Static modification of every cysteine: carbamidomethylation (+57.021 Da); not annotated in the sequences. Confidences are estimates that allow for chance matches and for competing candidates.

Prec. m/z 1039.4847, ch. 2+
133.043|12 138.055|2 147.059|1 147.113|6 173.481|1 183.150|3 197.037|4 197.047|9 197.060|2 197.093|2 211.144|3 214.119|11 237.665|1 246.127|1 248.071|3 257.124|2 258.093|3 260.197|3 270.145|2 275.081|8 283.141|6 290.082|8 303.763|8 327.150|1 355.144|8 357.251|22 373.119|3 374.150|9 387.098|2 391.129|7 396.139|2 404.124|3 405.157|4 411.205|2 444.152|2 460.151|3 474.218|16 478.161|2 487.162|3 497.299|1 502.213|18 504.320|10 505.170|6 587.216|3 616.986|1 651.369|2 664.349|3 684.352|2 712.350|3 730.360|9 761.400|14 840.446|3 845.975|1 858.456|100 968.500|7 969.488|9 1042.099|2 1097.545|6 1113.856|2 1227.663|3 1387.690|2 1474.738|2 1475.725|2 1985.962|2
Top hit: VNCETSCLQQPPCFPLK
Confidence: 0.99
Elemental formula: C88H140N24O28S3 | Theoretical neutral mass: 2076.9431 Da | Error: +5.6 ppm | Bond coverage: 11 of 16 | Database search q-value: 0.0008 | From protein: Myeloperoxidase (MPO, F7BZ88) | Protein positions: 253-269 | Termini: one end was not made by the enzyme | Residues the ladder does not order: V1-N2, E4-S6, L8-Q10
Ion assignments:
133.043|12(Imm-C(cam)) 138.055|2(?) 147.059|1(?) 147.113|6(y1) 173.481|1(?) 183.150|3(int. PL-28) 197.037|4(?) 197.047|9(?) 197.060|2(?) 197.093|2(b2-17) 211.144|3(int. PL) 214.119|11(b2) 237.665|1(?) 246.127|1(?) 248.071|3(int. SC) 257.124|2(int. QQ) 258.093|3(int. PC) 260.197|3(y2) 270.145|2(?) 275.081|8(int. NC) 283.141|6(?) 290.082|8(int. CE) 303.763|8(?) 327.150|1(?) 355.144|8(int. PPC) 357.251|22(y3) 373.119|3(int. CET-18) 374.150|9(b3) 387.098|2(?) 391.129|7(int. CET) 396.139|2(?) 404.124|3(int. NCE) 405.157|4(int. PCF) 411.205|2(?) 444.152|2(?) 460.151|3(?) 474.218|16(?) 478.161|2(int. CETS) 487.162|3(?) 497.299|1(?) 502.213|18(int. PPCF) 504.320|10(y4) 505.170|6(int. NCET) 587.216|3(b5-17) 616.986|1(?) 651.369|2(?) 664.349|3(y5) 684.352|2(?) 712.350|3(int. PPCFPL) 730.360|9(?) 761.400|14(y6) 840.446|3(?) 845.975|1(?) 858.456|100(y7) 968.500|7(?) 969.488|9(y8-17) 1042.099|2(?) 1097.545|6(y9-17) 1113.856|2(?) 1227.663|3(y10) 1387.690|2(y11) 1474.738|2(?) 1475.725|2(?) 1985.962|2(?)

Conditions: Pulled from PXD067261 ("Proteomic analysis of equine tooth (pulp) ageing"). The sample originates from Equus caballus. Peptides were generated by digestion with trypsin. Run on Q Exactive HF.